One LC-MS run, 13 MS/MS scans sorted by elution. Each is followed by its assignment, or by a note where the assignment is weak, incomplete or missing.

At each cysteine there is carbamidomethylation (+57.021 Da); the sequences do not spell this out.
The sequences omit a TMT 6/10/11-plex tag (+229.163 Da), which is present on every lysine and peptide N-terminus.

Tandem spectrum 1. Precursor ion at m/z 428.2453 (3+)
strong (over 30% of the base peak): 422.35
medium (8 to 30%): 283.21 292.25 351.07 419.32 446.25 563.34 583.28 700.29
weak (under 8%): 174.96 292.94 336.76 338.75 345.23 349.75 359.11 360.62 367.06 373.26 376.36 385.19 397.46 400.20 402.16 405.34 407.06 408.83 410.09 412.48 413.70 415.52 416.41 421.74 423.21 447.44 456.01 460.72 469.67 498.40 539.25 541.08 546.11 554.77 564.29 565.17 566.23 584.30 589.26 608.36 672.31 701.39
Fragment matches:
283.21 y_5-H2O²⁺
292.25 y_5²⁺
345.23 y_3
351.07 b_4²⁺
360.62 y_6²⁺
400.20 b_2
419.32 b_5²⁺
422.35 prec-H2O³⁺
446.25 y_4
447.44 y_4+i
469.67 b_6²⁺
554.77 b_8²⁺
563.34 b_3
564.29 b_3+i
583.28 y_5
584.30 y_5+i
700.29 b_4
701.39 b_4+i
Leading candidate: GIYHHTGLR
Match confidence: almost certain
Other candidates: none
Backbone bonds with an ion: 6 of 8
Protein match: Dipeptidyl peptidase 1 (CTSC, P53634)
Stretches of unproven order: G1-I2, G7-L8

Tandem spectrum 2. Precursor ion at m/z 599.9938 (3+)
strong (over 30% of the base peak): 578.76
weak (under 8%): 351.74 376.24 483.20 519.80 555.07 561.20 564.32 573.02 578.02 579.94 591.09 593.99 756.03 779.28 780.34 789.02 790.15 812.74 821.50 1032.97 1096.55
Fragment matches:
351.74 b_2²⁺
1096.55 y_9
Leading candidate: KDSGFQM[+15.9949]NQLR
Match confidence: highly likely
Other candidates: none
Backbone bonds with an ion: 1 of 10
Protein match: Serotransferrin (TF, P02787)
Stretches of unproven order: K1-D2, S3-R11

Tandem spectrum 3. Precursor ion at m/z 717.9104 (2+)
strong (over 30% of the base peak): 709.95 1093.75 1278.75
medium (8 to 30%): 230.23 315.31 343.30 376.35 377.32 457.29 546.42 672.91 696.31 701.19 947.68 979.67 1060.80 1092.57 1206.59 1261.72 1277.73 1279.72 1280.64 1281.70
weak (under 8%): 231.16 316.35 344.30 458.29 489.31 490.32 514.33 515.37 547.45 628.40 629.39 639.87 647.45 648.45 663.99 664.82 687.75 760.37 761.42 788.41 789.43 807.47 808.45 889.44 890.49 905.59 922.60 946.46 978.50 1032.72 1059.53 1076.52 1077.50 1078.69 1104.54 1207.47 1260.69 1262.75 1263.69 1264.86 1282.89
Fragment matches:
315.31 a_1
343.30 b_1
376.35 y_1
377.32 y_1+i
457.29 b_2
489.31 y_2
514.33 b_3
546.42 y_3
628.40 b_4
647.45 y_4
788.41 b_5
789.43 y_5-H2O
807.47 y_5
889.44 b_6
946.46 b_7
978.50 y_7
1059.53 b_8
1092.57 y_8
Leading candidate: INGNCTGIK
Match confidence: almost certain
Other candidates: none
Backbone bonds with an ion: 8 of 8
Stretches of unproven order: none

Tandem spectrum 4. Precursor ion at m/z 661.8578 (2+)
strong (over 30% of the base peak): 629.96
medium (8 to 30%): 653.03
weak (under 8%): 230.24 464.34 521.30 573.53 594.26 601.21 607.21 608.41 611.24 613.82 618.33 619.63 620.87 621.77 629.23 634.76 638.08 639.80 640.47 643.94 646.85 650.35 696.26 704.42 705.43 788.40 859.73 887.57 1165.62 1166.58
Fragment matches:
653.03 prec-H2O²⁺
Leading candidate: SFGPAVVM[+15.9949]NR
Match confidence: highly likely
Other candidates: none
Backbone bonds with an ion: 0 of 9
Protein match: Aquaporin-5 (AQP5, P55064)
Stretches of unproven order: S1-R10

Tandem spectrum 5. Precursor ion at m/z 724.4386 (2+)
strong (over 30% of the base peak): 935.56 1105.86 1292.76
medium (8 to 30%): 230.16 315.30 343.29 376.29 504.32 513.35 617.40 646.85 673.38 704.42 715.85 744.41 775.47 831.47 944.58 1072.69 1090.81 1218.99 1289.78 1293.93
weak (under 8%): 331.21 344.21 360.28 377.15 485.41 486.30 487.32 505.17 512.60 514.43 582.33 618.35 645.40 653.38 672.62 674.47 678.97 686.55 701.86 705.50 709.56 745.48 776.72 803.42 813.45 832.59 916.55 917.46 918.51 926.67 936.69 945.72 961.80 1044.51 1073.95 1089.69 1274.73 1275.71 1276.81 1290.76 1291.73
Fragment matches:
315.30 a_1
343.29 b_1
376.29 y_1
377.15 y_1+i
485.41 b_2-H2O
487.32 y_2-NH3
504.32 y_2
505.17 y_2+i
617.40 y_3
618.35 y_3+i
803.42 a_5
813.45 b_5-H2O
831.47 b_5
916.55 a_6
926.67 b_6-H2O
944.58 b_6
945.72 b_6+i
1072.69 b_7
1105.86 y_7
Leading candidate: LCISQIQK
Match confidence: about even
Other candidates: LCLSQLQK (about even)
The I/L forms fit the peaks equally well.

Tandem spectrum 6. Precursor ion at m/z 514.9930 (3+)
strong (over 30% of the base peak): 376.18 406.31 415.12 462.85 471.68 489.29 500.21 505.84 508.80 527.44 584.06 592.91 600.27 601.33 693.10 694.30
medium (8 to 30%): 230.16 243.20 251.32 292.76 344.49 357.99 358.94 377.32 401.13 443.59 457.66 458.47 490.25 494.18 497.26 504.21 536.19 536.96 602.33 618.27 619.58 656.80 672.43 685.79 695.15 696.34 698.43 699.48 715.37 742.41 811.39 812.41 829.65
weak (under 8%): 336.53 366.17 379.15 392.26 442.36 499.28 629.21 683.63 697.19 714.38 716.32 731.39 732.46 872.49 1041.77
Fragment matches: no assignments
Leading candidate: unidentified

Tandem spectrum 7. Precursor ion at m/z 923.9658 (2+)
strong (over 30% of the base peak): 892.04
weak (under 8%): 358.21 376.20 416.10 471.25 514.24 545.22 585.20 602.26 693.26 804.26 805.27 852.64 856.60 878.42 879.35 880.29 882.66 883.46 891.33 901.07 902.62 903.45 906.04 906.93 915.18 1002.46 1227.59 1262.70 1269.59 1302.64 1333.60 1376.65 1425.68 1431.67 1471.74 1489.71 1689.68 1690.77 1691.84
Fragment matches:
514.24 y_5
915.18 prec-H2O²⁺
1002.46 b_7
1333.60 b_10
Leading candidate: QLGCGWAM[+15.9949]LAPGNAR
Match confidence: highly likely
Other candidates: none
Backbone bonds with an ion: 2 of 14
Protein match: Scavenger receptor cysteine-rich domain-containing protein DMBT1 (DMBT1, Q9UGM3)
Stretches of unproven order: Q1-A7, M8-A10, P11-R15

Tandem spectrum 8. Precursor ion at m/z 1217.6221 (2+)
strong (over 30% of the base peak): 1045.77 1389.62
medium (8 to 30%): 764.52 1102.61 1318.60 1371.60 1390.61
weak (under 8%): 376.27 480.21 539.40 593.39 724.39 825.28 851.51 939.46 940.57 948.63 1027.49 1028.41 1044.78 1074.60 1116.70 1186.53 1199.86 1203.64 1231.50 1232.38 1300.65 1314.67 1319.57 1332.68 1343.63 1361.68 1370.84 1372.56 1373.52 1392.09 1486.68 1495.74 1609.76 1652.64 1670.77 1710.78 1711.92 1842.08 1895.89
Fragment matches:
376.27 y_1
480.21 b_2
539.40 y_2
593.39 b_3
724.39 b_4
764.52 y_4
825.28 b_5
851.51 y_5
939.46 b_6
940.57 b_6+i
948.63 y_6
1045.77 y_7
1102.61 b_7
1116.70 y_8
1203.64 y_9
1231.50 b_8
1232.38 b_8+i
1300.65 b_9-H2O
1314.67 y_10-H2O
1318.60 b_9
1319.57 b_9+i
1332.68 y_10
1361.68 a_10
1371.60 b_10-H2O
1389.62 b_10
1390.61 b_10+i
1486.68 b_11
1495.74 y_11
1609.76 y_12
1670.77 b_13
1710.78 y_13
1711.92 y_13+i
1842.08 y_14
1895.89 b_15
Leading candidate: SYLMTNYESAPPSPQYK
Match confidence: almost certain
Other candidates: none
Backbone bonds with an ion: 14 of 16
Protein match: Gamma-glutamylcyclotransferase (GGCT, O75223)
Stretches of unproven order: S1-Y2, P14-Q15

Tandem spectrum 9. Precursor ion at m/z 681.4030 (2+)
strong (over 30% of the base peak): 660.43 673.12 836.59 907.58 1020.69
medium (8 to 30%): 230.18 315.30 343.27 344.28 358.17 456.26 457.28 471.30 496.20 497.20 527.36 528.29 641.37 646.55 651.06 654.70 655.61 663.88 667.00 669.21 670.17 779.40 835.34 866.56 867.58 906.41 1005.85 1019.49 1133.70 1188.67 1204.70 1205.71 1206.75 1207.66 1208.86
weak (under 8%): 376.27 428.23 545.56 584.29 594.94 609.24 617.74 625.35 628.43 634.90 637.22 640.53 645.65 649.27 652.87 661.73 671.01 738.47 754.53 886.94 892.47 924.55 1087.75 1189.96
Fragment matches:
315.30 a_1
343.27 b_1
428.23 a_2
456.26 b_2
496.20 y_4
527.36 b_3
625.35 y_5
738.47 y_6
835.34 y_7
866.56 b_6
906.41 y_8
1019.49 y_9
Leading candidate: LIAPLEGYTR
Match confidence: almost certain
Other candidates: none
Backbone bonds with an ion: 6 of 9
Protein match: Voltage-gated chloride channel TMC4 (TMC4, Q7Z404)
Stretches of unproven order: G7-R10

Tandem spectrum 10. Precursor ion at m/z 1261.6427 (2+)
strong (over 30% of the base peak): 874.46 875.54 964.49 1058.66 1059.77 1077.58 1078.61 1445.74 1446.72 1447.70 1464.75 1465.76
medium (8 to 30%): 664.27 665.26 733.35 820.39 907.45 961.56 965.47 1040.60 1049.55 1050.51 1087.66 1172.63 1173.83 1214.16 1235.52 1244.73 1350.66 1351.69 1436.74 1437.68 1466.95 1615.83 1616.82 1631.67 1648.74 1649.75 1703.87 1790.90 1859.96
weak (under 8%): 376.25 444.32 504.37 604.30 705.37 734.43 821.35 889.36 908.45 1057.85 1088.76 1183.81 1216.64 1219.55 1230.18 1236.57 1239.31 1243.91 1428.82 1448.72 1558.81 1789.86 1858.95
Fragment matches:
376.25 y_1
444.32 b_2
504.37 y_2
604.30 b_3
664.27 y_3
665.26 y_3+i
705.37 a_4
733.35 b_4
734.43 b_4+i
820.39 b_5
821.35 b_5+i
874.46 y_5
875.54 y_5+i
889.36 b_6-H2O
907.45 b_6
908.45 b_6+i
961.56 y_6
964.49 b_7
965.47 b_7+i
1040.60 y_7-H2O
1049.55 a_8
1058.66 y_7
1077.58 b_8
1078.61 b_8+i
1087.66 y_17-H2O²⁺
1172.63 y_8
1350.66 b_10
1351.69 b_10+i
1428.82 y_10-NH3
1436.74 a_11
1445.74 y_10
1446.72 b_11-H2O
1447.70 b_11-H2O+i
1464.75 b_11
1558.81 y_11
1615.83 y_12
1631.67 b_13-NH3
1648.74 b_13
1789.86 y_14
1858.95 b_15
Leading candidate: TICESSGIWSNPSPICQK
Match confidence: almost certain
Other candidates: none
Backbone bonds with an ion: 14 of 17
Protein match: L-selectin (SELL, P14151)
Stretches of unproven order: T1-I2, W9-S10, P14-I15

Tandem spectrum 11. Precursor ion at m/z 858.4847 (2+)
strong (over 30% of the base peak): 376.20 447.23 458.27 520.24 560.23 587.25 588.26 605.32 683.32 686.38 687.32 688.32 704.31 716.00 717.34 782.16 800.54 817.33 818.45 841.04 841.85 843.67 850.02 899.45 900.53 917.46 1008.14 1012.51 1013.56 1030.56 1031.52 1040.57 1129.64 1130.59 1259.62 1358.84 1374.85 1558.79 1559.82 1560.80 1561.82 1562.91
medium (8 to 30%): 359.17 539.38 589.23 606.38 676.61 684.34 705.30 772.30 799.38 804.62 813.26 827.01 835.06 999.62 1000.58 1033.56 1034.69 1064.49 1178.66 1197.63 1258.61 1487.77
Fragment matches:
359.17 y_1-NH3
376.20 y_1
458.27 b_2
520.24 y_3
587.25 b_3-H2O
605.32 b_3
683.32 y_4
686.38 b_4-H2O
704.31 b_4
705.30 b_4+i
799.38 b_5-H2O
817.33 b_5
899.45 y_6
1012.51 y_7
1033.56 b_7
1178.66 b_8-H2O
1258.61 y_9
Leading candidate: IDFVISEYGSK
Match confidence: almost certain
Other candidates: none
Backbone bonds with an ion: 7 of 10
Protein match: Tetraspanin-19 (TSPAN19, P0C672)
Stretches of unproven order: I1-D2, S6-E7, G9-S10

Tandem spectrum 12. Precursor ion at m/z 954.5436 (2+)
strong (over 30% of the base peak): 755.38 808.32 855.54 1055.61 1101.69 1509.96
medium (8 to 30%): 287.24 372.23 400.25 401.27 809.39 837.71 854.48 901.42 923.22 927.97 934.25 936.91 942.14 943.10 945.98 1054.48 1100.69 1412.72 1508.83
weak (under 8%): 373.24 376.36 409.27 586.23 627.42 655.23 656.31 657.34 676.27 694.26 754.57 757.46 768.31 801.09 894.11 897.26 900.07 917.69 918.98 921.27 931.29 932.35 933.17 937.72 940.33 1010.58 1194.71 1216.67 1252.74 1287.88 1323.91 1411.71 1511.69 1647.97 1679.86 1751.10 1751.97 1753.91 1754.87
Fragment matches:
287.24 b_1
372.23 a_2
400.25 b_2
401.27 b_2+i
755.38 y_14²⁺
757.46 y_7
808.32 b_6
809.39 b_6+i
854.48 y_8
1054.48 b_8
1100.69 y_10
1411.71 y_13
1508.83 y_14
Leading candidate: GLPPVDFVPPIGVESR
Match confidence: highly likely
Other candidates: none
Backbone bonds with an ion: 6 of 15
Protein match: Mannosyl-oligosaccharide 1,2-alpha-mannosidase IA (MAN1A1, P33908)
Stretches of unproven order: P4-D6, F7-V8, P10-R16

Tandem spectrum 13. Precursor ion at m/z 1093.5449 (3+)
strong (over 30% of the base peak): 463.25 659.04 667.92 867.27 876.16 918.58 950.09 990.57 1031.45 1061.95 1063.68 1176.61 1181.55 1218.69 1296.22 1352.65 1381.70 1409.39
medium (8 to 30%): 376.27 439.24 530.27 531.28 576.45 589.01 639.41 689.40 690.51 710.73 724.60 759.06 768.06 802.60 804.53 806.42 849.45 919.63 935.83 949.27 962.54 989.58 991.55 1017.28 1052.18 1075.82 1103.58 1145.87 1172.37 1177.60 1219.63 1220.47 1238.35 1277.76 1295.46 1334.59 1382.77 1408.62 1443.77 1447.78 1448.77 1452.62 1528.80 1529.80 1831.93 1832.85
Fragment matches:
376.27 y_1
439.24 b_5²⁺
463.25 y_2
530.27 b_2
531.28 b_7²⁺
576.45 y_3
589.01 b_8²⁺
639.41 b_9²⁺
667.92 b_10²⁺
689.40 y_4
724.60 b_11²⁺
759.06 b_12-H2O²⁺
768.06 b_12²⁺
802.60 b_13-H2O²⁺
804.53 y_5
806.42 b_4
849.45 a_5
876.16 b_14²⁺
918.58 y_6
919.63 y_6+i
962.54 a_6
989.58 y_7
990.57 b_6
991.55 b_6+i
1031.45 b_16²⁺
1052.18 y_17²⁺
1103.58 y_8
1145.87 b_18²⁺
1176.61 b_8
1177.60 b_8+i
1181.55 b_19²⁺
1218.69 y_9
1219.63 y_9+i
1238.35 b_20²⁺
1277.76 b_9
1295.46 b_21²⁺
1334.59 b_10
1381.70 y_10
1382.77 y_10+i
1408.62 b_23²⁺
1447.78 b_11
1448.77 b_11+i
1452.62 b_24²⁺
1528.80 y_11
1529.80 y_11+i
1831.93 y_14
1832.85 y_14+i
Leading candidate: YHFEALADTGISSEFYDNANDLLSK
Match confidence: almost certain
Other candidates: none
Backbone bonds with an ion: 21 of 24
Protein match: Complement component C8 alpha chain (C8A, P07357)
Stretches of unproven order: Y1-H2, F3-E4, S13-E14

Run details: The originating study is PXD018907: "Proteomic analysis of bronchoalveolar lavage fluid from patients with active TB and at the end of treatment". Taxonomy: Homo sapiens. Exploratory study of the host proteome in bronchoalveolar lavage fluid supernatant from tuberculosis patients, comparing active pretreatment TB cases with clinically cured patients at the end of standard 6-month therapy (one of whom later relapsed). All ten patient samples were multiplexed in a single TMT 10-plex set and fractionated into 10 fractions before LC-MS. Recorded for this sample: material: bronchoalveolar lavage fluid supernatant; mixed groups: active TB pretreatment and end of treatment in one TMT set; extract: albumin and IgG depleted, C18 StageTip fractionated peptides; fraction: fraction 6. Digest: trypsin. Instrument = Orbitrap Fusion Lumos; fragmentation = CID. Low-resolution MS/MS; allow 0.5 m/z on fragment masses.